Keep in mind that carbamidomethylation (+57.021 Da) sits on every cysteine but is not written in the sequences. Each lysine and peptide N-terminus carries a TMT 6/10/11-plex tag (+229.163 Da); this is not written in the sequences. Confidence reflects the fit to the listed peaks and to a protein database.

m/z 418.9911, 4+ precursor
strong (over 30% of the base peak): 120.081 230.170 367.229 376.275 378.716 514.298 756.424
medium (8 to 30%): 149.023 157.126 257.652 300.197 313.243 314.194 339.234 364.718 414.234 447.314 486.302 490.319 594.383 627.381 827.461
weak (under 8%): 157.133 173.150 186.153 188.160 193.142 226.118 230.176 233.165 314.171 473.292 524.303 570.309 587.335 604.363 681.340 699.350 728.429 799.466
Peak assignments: 376.28 y1, 490.32 y2, 604.36 y3, 367.23 b1, 514.30 b2, 257.65 b2^2+, 627.38 b3, 314.19 b3^2+, 756.42 b4, 378.72 b4^2+, 827.46 b5, 414.23 b5^2+, 473.29 y2-NH3, 587.34 y3-NH3, 339.23 a1, 486.30 a2, 728.43 a4, 799.47 a5, 314.17 int(LEA), 120.08 imm(F), 230.17 whole tag
Proposed peptide: HFLEAIENNK [0.99]
Modified residues: only the fixed ones | Elemental formula: C70[13C]8H123N17[15N]2O21 | Monoisotopic mass: 1671.9350 Da | Precursor error: +0.2 ppm | Matched intensity: 78% | Neutral mass: 1671.935 Da

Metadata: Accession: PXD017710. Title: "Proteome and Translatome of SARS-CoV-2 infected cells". In terms of species, the sample is from Homo sapiens. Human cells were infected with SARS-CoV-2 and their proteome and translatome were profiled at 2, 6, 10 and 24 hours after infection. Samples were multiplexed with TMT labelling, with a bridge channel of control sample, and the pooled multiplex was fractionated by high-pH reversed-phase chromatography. Conditions of this sample: run type: fraction series; material: cells; fraction: 5. Proteolytic enzyme: trypsin. Instrument: Q Exactive HF (fragmentation by HCD).